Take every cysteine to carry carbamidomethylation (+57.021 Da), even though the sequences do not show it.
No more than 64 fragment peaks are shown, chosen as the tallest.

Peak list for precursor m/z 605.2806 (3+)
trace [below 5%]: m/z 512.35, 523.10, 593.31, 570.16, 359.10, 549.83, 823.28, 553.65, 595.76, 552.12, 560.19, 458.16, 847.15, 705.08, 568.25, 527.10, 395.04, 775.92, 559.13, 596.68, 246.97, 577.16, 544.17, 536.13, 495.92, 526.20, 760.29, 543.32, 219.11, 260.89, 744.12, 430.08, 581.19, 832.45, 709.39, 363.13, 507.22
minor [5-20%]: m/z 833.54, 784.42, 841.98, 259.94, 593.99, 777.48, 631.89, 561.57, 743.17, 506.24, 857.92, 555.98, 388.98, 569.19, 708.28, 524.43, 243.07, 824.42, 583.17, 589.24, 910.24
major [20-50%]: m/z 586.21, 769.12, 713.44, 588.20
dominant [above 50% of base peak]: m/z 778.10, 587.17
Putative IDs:
1. MQEYTNHSDTTFALR	0.99
Mods: none
Calculated mass: 1812.8101 Da
Mass error: +5.4 ppm
Backbone bonds with an ion: 10 of 14
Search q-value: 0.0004
From protein: Iron(3+)-hydroxamate import ATP-binding protein FhuC (fhuC, P07821)
Protein positions: 1-15
Organism: Escherichia coli
Identified fragments: 359.10 y3 +ALR, 506.24 y4 +F, 708.28 y6 +TT, 823.28 y7 +D, 910.24 y8 +S, 581.19 y10++ +NH, 631.89 y11++ +T, 713.44 y12++ +Y, 778.10 y13++ +E, 841.98 y14++ +Q, 561.57 y14+++, 259.94 b2 +MQ, 388.98 b3 +E, 552.12 b4 +Y, 507.22 y4 isotope, 709.39 y6 isotope

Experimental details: The material is from Escherichia coli. Sample details: material: cells. Digestion: trypsin. Fragmentation by CID; spectra measured on LTQ Orbitrap Elite. Fragment masses are of low resolution, good to about 0.5 m/z.